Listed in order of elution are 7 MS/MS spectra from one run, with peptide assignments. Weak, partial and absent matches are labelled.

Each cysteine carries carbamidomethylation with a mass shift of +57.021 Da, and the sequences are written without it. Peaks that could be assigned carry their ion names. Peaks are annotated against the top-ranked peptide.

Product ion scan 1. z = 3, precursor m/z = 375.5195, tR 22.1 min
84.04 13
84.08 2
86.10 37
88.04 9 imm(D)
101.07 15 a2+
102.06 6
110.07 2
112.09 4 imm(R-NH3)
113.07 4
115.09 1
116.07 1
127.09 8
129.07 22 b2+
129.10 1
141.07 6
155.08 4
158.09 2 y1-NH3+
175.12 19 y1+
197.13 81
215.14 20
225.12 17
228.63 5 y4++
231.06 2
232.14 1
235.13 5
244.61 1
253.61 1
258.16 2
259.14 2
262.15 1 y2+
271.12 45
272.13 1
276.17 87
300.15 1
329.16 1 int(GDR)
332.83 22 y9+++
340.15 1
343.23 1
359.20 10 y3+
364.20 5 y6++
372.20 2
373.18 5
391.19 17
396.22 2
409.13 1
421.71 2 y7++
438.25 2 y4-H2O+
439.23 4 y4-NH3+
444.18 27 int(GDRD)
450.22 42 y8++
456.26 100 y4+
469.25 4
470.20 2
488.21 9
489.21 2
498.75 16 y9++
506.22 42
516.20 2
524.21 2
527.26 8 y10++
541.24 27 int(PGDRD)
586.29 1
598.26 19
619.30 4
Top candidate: AGPGDRDPPSR
Conf.: confident, 99%
Modifications: none
Explained intensity: 42%
From protein: RNA-binding protein FXR2 (Fxr2, Q9WVR4)
Protein's organism: Mus musculus
Residues whose order the peaks leave open: R6-D7

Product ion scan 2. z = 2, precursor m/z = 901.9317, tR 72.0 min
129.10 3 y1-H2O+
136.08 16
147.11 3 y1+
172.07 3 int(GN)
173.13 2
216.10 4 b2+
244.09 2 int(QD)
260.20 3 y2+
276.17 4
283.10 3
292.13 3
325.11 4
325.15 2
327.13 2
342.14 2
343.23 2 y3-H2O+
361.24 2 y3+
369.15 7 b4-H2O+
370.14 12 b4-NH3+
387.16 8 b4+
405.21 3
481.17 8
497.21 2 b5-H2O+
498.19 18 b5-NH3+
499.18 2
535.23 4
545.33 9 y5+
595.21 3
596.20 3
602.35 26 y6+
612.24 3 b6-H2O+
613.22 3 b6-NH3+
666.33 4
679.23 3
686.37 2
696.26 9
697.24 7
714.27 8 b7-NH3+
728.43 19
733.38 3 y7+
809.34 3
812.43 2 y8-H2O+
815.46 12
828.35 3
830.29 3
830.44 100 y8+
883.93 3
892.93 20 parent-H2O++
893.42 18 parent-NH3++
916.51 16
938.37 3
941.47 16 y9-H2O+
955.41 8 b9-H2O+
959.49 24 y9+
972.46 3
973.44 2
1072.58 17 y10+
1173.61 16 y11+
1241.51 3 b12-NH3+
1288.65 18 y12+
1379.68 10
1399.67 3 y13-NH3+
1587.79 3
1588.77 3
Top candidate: QSGNQDTLEPMGPSTIK
Conf.: confident, 99%
Modifications: none
Explained intensity: 68%
From protein: Zinc finger and SCAN domain-containing protein 21 (Zscan21, Q07231)
Protein's organism: Mus musculus
Residues whose order the peaks leave open: Q1-S2, G3-N4, P13-S14

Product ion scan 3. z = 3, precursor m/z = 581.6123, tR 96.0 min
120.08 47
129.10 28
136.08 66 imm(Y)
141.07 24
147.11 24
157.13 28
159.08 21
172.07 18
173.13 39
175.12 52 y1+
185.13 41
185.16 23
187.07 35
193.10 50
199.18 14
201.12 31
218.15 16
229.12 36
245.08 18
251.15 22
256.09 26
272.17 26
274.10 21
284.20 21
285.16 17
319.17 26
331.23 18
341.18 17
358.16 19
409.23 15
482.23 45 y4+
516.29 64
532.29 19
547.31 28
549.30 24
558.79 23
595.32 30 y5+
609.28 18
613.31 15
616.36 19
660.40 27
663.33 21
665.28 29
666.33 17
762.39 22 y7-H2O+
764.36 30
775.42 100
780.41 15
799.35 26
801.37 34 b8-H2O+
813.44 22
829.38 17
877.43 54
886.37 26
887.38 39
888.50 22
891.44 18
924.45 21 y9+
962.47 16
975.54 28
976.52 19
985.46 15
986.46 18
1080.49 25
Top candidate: MALEGM(ox)GIGSGQLGYSR
Conf.: possible, 60%
Also possible: M(ox)ALEGMGIGSGQLGYSR, unlikely, 30%
From protein: Epsin-3 (Epn3, Q91W69)
Protein's organism: Mus musculus

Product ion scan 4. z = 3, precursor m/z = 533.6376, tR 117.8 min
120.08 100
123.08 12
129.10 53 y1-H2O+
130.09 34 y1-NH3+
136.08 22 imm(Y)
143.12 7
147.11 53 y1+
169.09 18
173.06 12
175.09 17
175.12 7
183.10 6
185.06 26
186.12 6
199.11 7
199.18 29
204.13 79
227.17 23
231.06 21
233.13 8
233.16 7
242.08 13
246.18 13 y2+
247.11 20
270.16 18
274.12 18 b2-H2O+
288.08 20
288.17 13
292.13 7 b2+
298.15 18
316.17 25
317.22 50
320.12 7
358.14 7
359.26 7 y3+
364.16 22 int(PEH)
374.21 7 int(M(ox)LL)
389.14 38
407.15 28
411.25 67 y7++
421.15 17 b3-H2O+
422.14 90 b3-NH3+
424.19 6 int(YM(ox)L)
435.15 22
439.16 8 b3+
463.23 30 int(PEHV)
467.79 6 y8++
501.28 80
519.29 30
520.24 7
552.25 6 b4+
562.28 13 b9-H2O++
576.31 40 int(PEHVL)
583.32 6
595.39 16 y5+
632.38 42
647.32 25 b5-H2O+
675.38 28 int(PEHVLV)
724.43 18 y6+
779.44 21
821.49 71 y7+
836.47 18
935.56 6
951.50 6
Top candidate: QYM(ox)LLLPEHVLVK
Conf.: confident, 99%
Modifications: oxidation on M3
Explained intensity: 43%
From protein: F-box only protein 46 (Fbxo46, Q8BG80)
Protein's organism: Mus musculus
Residues whose order the peaks leave open: Q1-Y2, H9-V10

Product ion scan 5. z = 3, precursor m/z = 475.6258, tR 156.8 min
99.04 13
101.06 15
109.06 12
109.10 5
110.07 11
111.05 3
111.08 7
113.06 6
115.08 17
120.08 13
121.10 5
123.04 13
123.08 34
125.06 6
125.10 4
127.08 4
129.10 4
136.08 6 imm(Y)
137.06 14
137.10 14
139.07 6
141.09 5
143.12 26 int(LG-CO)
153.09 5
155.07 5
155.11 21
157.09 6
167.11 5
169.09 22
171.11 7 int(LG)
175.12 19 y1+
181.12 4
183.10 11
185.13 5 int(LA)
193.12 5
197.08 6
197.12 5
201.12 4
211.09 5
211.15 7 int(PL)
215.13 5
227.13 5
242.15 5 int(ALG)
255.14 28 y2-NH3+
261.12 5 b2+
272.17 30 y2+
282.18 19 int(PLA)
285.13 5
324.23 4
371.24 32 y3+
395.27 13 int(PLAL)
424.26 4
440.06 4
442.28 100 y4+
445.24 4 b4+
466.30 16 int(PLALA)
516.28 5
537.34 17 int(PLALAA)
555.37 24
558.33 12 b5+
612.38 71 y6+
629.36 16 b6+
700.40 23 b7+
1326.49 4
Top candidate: YPLALAALGLAVPR
Conf.: confident, 99%
Modifications: none
Explained intensity: 55%
From protein: ATPase family gene 2 protein homolog B (Afg2b, A0A7N9VSG0)
Protein's organism: Mus musculus
Residues whose order the peaks leave open: Y1-P2, L3-A4, G9-L10

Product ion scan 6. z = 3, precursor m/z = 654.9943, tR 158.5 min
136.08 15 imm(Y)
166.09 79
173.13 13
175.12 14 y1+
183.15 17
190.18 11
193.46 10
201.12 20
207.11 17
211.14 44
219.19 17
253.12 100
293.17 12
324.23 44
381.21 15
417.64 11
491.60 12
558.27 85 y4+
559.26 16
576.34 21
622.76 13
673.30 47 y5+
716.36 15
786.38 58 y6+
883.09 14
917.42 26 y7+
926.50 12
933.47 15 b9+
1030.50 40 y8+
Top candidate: TAQLTSLAM(ox)LMLDGYYR
Conf.: probable, 90%
Modifications: oxidation on M9
Explained intensity: 37%
Residues whose order the peaks leave open: T1-M9, G14-Y16

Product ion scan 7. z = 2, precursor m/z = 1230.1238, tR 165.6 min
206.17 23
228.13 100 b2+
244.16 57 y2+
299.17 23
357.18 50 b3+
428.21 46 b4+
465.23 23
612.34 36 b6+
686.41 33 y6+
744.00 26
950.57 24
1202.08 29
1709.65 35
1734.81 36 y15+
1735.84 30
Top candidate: NLEALALDMMESEQVVDLTLPK
Conf.: probable, 90%
Modifications: none
Explained intensity: 63%
From protein: X-ray repair cross-complementing protein 6 (Xrcc6, P23475)
Protein's organism: Mus musculus
Residues whose order the peaks leave open: N1-L2, L5-A6, D8-V16, D17-L20, P21-K22

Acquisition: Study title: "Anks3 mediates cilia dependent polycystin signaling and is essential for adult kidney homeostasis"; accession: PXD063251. Taxon: Mus musculus. Experimental condition: strain: Pkd1 flox/flox; Pax8rtTA; TetOCre; material: primary kidney cell culture; extract: anti-Anks3 immunoprecipitate, 75 kDa gel band. Proteins were cut into peptides with trypsin. Which instrument? Q Exactive Plus.